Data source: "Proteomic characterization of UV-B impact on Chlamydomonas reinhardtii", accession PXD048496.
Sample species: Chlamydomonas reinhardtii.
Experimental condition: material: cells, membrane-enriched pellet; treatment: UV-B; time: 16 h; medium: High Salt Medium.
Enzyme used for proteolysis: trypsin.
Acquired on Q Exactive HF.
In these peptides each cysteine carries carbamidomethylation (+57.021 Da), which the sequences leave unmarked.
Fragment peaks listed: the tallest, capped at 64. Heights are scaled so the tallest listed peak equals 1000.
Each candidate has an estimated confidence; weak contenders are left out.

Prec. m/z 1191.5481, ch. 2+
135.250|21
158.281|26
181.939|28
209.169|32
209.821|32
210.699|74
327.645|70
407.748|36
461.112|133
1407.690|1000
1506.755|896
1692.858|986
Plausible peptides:
#1 GCTGENAWVFVNEEEIAETVK 0.60
Peak assignments: y12 = 1407.69, y13 = 1506.76, y14 = 1692.86